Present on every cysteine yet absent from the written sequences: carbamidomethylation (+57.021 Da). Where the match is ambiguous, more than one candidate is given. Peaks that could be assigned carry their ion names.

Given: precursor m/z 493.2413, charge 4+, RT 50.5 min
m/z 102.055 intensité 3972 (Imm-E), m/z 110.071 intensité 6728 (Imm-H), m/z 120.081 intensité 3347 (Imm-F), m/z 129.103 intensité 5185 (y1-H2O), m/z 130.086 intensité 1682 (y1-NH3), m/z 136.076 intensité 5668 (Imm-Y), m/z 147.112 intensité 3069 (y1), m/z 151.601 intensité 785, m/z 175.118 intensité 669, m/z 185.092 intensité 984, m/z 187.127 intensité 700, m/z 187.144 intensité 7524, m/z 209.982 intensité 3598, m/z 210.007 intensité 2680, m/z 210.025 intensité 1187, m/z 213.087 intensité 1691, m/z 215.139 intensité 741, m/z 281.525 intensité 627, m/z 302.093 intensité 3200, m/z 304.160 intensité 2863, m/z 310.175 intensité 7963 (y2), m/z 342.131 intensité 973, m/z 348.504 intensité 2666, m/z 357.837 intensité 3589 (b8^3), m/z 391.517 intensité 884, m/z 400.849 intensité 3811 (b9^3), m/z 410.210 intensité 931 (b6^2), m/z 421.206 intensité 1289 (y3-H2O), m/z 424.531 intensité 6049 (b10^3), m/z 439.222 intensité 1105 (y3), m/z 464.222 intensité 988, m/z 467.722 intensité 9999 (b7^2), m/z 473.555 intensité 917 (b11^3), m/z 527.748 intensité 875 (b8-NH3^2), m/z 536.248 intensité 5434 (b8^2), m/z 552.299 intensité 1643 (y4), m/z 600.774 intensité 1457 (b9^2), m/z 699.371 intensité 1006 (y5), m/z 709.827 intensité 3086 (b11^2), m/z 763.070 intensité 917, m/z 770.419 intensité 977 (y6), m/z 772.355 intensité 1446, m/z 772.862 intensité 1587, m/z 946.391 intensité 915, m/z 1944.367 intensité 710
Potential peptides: {"RRFETEDHEAFIEYK": 0.99}
Modifications: none; Monoisotopic mass: 1968.9330 Da; Bonds covered: 9 of 14; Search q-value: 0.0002; Neutral mass: 1968.936 Da

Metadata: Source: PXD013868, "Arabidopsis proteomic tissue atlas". The analysed material came from Arabidopsis thaliana. The sample: strain: Columbia-0; genotype: wild type. For digestion, trypsin was used. MS/MS on Q Exactive HF, fragmentation by HCD.